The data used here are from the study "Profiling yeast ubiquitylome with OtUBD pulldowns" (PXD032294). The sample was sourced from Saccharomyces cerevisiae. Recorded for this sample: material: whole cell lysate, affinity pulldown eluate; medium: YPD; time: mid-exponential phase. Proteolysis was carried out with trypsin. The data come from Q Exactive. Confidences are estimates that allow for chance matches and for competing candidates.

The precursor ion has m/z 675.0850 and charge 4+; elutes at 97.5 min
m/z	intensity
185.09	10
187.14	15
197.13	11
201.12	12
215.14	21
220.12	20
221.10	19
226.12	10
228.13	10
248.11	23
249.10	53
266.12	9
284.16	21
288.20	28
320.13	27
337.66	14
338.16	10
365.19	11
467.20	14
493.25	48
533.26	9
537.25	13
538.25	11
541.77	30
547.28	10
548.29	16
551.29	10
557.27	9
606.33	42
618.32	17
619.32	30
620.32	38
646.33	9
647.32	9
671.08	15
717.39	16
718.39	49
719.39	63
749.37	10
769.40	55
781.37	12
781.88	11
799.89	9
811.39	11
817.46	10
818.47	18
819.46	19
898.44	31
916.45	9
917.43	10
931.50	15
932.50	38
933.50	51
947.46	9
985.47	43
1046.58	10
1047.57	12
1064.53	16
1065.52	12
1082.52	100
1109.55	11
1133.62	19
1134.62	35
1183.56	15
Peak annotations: y2+ +W(+3.99)R = 365.19 | y3+ +Q = 493.25 | y4+ +I = 606.33 | y5+ +Y = 769.40 | y6+ +E = 898.44 | y7+ +S = 985.47 | y8+ +P = 1082.52 | y8++ = 541.77 | y9+ +T = 1183.56 | y20+++ = 811.39 | b2+ +QH = 266.12 | b2-H2O+ = 248.11 | b2-NH3+ = 249.10 | b3-NH3+ = 320.13 | b4-NH3+ = 467.20 | b5-H2O+ = 537.25 | b6-H2O++ = 337.66 | b6-NH3++ = 338.16 | b8-H2O+ = 916.45 | b8-NH3+ = 917.43 | b13-NH3++ = 749.37 | b14-NH3++ = 799.89 | internal PS = 185.09
Best hit: QHAFAHIESHLDKTPSEYIQW(+3.99)R (uncertain, 40%)